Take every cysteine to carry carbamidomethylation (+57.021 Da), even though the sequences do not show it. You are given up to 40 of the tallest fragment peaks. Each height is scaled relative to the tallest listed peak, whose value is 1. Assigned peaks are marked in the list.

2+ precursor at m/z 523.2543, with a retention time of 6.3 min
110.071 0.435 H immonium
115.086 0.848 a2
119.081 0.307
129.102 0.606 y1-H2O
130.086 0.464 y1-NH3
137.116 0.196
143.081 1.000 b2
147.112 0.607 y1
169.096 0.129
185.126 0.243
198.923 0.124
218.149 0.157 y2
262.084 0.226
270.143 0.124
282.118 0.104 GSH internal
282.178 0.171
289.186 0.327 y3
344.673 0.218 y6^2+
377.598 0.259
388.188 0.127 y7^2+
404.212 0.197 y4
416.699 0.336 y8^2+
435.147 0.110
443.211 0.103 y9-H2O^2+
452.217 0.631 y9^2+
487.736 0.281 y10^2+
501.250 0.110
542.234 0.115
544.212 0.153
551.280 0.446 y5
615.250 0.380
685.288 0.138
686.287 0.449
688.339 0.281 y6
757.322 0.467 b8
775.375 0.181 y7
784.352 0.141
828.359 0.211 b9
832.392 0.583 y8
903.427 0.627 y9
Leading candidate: AAAGSHFDAAK
Match probability: 99%
Other possibilities: none in contention
Modifications: none
Chemical formula: C45H68N14O15
Theoretical neutral mass: 1044.4989 Da
Error: -4.6 ppm
Matched intensity: 73%
Taxon: Homo sapiens
Residues the ladder does not order: none

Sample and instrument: The sample analysed here came from Homo sapiens. Recorded for this sample: strain: HEK293; material: cells; extract: total proteome; method: SILAC labelling; fraction: 11. Protease for the digest: trypsin. Precursor fragmentation: HCD.